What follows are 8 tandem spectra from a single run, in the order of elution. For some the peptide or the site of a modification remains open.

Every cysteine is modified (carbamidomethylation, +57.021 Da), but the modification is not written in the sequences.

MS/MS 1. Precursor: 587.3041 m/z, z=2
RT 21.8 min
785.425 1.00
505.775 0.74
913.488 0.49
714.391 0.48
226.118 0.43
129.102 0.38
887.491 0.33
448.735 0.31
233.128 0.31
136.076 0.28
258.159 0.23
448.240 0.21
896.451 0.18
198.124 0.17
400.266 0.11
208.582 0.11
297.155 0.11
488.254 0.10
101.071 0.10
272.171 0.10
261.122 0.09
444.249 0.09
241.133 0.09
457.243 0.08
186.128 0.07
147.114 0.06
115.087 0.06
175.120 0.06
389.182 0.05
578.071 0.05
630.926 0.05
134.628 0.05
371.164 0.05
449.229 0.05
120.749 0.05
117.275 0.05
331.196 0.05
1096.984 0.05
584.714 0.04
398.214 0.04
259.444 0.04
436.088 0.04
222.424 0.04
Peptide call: YPQAGAGEKPR - 99%
Annotated peaks: 785.425 y8 | 505.775 y10^2+ | 913.488 y9 | 714.391 y7 | 226.118 int(PQ) | 448.735 y9-17^2+ | 233.128 a2 | 136.076 immonium Y | 448.240 y9-18^2+ | 896.451 y9-17 | 198.124 int(PQ-28) | 400.266 y3 | 297.155 int(PQA) | 101.071 immonium Q | 272.171 y2 | 261.122 b2 | 457.243 y9^2+ | 175.120 y1 | 389.182 b3 | 371.164 b3-18

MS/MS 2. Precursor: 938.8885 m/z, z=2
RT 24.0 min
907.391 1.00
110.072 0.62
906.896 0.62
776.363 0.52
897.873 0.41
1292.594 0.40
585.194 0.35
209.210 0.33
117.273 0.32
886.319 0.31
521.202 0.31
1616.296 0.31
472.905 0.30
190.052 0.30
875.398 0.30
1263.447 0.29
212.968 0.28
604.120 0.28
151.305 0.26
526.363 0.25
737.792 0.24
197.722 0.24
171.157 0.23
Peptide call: (ac)-M(ox)EEHTEAGSAPEM(ox)GAQK - 90%
Annotated peaks: 110.072 immonium H | 776.363 y7 | 585.194 b4 | 886.319 b7 | 190.052 b1

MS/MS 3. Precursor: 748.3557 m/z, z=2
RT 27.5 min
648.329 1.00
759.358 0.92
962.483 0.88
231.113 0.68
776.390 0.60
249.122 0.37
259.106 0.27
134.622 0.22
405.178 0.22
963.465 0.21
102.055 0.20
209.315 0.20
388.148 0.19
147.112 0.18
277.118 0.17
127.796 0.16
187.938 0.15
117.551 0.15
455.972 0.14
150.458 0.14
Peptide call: EFEQSVQGGSQTAK - 90%
Annotated peaks: 648.329 y7 | 759.358 y8-17 | 962.483 y10 | 776.390 y8 | 249.122 a2 | 259.106 b2-18 | 405.178 int(FEQ) | 102.055 a1 | 388.148 b3-18 | 147.112 y1 | 277.118 b2

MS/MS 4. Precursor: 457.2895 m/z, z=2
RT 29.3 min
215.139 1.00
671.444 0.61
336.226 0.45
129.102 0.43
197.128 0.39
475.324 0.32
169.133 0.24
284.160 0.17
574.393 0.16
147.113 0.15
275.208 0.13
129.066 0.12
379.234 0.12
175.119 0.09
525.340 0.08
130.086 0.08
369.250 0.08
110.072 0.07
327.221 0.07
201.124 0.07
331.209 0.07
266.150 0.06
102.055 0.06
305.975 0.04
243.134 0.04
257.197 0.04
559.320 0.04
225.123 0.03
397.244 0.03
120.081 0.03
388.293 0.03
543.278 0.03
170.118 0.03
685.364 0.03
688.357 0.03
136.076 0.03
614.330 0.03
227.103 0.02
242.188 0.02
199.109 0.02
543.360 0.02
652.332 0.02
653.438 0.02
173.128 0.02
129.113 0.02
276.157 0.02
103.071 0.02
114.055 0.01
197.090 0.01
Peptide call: EIPVSIKK - 99%
Annotated peaks: 215.139 a2 | 671.444 y6 | 336.226 y6^2+ | 129.102 y1-18 | 197.128 int(PV) | 475.324 y4 | 169.133 int(PV-28) | 284.160 int(PVS) | 574.393 y5 | 147.113 y1 | 275.208 y2 | 525.340 int(PVSIK) | 130.086 y1-17 | 327.221 y6-18^2+ | 201.124 int(SI) | 266.150 int(PVS-18) | 102.055 a1 | 243.134 b2 | 257.197 y2-18 | 225.123 b2-18 | 397.244 int(IPVS) | 388.293 y3 | 242.188 int(IK) | 653.438 y6-18 | 173.128 int(SI-28)

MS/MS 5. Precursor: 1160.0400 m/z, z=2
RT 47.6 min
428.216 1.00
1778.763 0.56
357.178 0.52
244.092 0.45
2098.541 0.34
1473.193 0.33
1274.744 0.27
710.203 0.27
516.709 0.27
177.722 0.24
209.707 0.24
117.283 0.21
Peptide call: DQIAIPEDTPENTETASVCTK - 60%
Annotated peaks: 428.216 b4 | 1778.763 y16 | 357.178 b3 | 244.092 b2

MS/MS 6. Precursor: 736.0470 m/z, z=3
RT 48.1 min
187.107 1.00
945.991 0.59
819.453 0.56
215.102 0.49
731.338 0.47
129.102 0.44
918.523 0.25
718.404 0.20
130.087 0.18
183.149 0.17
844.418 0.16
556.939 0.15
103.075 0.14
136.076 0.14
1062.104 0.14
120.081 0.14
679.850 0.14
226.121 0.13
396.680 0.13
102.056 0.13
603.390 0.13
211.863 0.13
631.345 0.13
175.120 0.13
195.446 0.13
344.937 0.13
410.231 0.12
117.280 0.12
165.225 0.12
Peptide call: DVTPPQTSGYIEVTDLQSKK - 90%
Annotated peaks: 187.107 a2 | 945.991 y17^2+ | 819.453 y7 | 215.102 b2 | 129.102 y1-18 | 918.523 y8 | 718.404 y6 | 130.087 y1-17 | 136.076 immonium Y | 102.056 immonium E | 410.231 y7^2+

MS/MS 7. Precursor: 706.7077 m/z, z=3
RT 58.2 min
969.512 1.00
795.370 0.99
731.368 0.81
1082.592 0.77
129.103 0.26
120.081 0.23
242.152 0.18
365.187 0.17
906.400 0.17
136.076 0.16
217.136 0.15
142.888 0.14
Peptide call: KGPNVVGPYGLLQPFADAM(ox)K - 60%
Annotated peaks: 969.512 b10 | 795.370 y7 | 731.368 y7-64 | 1082.592 b11 | 129.103 y1-18 | 120.081 immonium F | 242.152 int(LQ) | 365.187 y3 | 906.400 y8-17 | 136.076 immonium Y

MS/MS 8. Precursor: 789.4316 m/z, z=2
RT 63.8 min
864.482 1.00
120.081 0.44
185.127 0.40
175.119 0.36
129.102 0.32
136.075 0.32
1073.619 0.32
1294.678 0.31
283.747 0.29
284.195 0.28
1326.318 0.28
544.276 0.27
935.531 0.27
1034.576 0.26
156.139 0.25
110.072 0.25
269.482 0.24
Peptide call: LAVMEVAPSFSSVLK - 90%
Annotated peaks: 864.482 y8 | 120.081 immonium F | 185.127 b2 | 129.102 y1-18 | 1294.678 y12 | 284.195 b3 | 544.276 b5 | 935.531 y9 | 1034.576 y10

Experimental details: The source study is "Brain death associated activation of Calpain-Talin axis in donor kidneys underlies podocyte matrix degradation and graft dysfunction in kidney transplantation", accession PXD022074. The sample comes from Homo sapiens. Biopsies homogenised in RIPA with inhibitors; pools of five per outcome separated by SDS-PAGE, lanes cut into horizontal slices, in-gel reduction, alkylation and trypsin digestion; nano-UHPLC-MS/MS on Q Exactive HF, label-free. Sample conditions: run type: fraction series; material: kidney cortex biopsy, pooled; fraction: gel slice 05. Digestion enzyme: trypsin. The peptides were measured on Q Exactive HF.